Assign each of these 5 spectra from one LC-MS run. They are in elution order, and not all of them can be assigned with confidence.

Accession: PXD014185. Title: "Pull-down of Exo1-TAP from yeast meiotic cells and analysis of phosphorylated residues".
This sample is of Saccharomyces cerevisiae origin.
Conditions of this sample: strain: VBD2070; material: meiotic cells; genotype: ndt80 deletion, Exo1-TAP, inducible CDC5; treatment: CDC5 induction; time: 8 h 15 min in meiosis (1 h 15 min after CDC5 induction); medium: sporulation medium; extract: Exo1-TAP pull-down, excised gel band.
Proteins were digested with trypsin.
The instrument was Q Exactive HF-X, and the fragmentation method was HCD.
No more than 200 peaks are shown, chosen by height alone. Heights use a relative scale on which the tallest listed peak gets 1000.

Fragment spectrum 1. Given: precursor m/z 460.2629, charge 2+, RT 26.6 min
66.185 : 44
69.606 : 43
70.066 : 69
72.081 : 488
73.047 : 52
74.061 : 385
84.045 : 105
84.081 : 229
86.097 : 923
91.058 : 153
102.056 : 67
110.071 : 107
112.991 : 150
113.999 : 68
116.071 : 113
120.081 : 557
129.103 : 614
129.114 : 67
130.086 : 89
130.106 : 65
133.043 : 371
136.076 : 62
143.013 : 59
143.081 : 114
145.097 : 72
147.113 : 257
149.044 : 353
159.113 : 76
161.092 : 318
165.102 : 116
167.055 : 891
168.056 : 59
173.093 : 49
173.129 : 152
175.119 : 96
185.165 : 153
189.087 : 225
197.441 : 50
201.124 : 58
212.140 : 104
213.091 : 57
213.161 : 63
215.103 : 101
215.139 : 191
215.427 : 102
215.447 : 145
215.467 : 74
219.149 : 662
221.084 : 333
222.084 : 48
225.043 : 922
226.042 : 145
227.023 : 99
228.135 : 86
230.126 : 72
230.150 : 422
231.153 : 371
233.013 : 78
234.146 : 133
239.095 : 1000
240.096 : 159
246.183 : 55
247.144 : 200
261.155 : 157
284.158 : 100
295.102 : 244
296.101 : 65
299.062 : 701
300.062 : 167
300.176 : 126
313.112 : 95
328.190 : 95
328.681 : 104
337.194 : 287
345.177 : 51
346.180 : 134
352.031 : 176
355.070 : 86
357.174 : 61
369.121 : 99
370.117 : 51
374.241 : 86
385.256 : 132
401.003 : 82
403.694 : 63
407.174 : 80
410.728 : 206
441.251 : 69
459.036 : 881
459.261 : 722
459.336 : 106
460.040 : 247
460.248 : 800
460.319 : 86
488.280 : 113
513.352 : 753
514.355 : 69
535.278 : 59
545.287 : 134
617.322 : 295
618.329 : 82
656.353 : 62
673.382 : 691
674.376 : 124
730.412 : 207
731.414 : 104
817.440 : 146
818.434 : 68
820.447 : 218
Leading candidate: VFC[+57.0215]PIRK, fair
Peaks accounted for:
70.066: P immonium
72.081: V immonium
84.081: K-NH3 immonium
86.097: L/I immonium
120.081: F immonium
129.103: y1-H2O
129.114: R immonium
130.086: y1-NH3
130.106: y1-H2O 13C
133.043: C(cam) immonium
147.113: y1
219.149: a2
247.144: b2
328.681: y5-NH3^2
337.194: y5^2
407.174: b3
410.728: y6^2
513.352: y4
514.355: y4 13C
656.353: y5-NH3
673.382: y5
820.447: y6

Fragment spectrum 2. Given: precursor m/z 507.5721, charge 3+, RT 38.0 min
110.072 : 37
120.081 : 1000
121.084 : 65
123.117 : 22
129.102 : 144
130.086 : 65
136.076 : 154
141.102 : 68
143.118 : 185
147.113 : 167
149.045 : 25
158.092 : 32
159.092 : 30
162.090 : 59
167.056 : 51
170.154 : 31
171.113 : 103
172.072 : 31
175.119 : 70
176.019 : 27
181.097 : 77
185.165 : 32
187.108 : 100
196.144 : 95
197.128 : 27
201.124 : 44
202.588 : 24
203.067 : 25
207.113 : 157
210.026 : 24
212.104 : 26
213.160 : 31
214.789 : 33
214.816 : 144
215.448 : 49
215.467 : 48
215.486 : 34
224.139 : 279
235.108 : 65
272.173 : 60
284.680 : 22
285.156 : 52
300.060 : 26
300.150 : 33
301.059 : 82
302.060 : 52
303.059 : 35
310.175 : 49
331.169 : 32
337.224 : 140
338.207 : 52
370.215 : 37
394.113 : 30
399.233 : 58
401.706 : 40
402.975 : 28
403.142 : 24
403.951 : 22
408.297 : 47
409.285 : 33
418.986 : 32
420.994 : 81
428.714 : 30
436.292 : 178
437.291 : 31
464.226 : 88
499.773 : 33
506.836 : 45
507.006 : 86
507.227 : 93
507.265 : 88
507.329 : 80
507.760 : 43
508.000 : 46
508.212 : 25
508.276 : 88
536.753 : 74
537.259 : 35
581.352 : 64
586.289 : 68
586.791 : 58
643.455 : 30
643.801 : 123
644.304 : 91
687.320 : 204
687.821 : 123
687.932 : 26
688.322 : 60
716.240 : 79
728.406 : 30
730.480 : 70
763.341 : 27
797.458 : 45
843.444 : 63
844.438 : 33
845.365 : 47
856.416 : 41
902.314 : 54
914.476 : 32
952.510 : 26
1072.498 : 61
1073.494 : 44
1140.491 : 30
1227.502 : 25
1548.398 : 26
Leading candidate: FSDVSEERNFYK, firm
Peaks accounted for:
120.081: F immonium
121.084: F immonium 13C
129.102: y1-H2O
130.086: y1-NH3
136.076: Y immonium
147.113: y1
207.113: a2
235.108: b2
310.175: y2
428.714: y6^2
536.753: y8^2
537.259: y8^2 13C
586.289: y9^2
586.791: y9^2 13C
643.801: y10^2
644.304: y10^2 13C
687.320: y11^2
687.821: y11^2 13C
688.322: y11^2 13C2
856.416: y6
1072.498: y8
1073.494: y8 13C

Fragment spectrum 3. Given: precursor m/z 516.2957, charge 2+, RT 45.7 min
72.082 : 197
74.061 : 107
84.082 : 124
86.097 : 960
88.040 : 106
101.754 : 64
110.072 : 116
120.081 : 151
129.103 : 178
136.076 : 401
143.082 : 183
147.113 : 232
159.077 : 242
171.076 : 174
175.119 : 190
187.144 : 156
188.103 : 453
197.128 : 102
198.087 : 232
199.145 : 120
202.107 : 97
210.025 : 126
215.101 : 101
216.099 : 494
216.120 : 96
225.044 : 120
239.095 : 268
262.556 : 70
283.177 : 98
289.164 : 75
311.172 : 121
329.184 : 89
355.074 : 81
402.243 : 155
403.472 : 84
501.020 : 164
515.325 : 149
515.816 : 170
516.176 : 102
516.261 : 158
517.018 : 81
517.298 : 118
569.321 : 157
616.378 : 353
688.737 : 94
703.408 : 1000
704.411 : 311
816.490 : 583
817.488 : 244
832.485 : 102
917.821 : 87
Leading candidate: NTLSTIINR, good
Peaks accounted for:
74.061: T immonium
86.097: L/I immonium
175.119: y1
188.103: a2
198.087: b2-H2O
216.099: b2
289.164: y2
311.172: b3-H2O
329.184: b3
402.243: y3
616.378: y5
703.408: y6
704.411: y6 13C
816.490: y7
817.488: y7 13C

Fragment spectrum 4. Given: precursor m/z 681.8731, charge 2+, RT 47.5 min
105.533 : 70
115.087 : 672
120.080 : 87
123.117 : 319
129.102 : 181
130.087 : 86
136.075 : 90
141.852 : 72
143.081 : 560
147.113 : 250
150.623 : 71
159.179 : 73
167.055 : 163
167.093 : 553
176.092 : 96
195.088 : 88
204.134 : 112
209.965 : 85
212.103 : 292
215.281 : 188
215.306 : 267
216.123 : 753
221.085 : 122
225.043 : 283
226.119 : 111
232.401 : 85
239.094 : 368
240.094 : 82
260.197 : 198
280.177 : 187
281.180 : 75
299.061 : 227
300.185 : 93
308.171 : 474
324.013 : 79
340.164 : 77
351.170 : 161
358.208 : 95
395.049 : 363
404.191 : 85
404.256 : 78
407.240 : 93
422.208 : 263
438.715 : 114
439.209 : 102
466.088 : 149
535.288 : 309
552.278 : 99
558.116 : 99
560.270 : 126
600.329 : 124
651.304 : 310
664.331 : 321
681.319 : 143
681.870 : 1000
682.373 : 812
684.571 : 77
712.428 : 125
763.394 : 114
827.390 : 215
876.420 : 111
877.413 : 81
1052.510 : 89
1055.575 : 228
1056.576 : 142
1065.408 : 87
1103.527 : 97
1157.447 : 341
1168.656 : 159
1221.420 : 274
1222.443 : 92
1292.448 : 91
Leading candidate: no peptide assigned

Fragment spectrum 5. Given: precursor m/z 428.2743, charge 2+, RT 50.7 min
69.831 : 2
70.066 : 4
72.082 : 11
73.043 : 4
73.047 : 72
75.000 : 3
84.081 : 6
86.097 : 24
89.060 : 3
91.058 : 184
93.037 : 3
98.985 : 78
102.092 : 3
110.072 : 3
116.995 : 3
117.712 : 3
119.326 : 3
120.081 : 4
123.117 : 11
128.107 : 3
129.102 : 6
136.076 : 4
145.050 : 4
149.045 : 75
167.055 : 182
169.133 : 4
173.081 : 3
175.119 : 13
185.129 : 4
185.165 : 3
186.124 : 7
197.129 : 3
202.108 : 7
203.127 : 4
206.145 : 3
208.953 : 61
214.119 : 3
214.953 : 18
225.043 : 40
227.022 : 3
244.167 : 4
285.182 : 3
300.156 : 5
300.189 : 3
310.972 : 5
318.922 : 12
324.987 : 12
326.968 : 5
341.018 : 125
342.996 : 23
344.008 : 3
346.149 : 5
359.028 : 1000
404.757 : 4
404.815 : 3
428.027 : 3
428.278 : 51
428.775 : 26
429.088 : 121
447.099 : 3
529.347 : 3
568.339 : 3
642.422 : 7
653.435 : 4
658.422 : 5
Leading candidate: unknown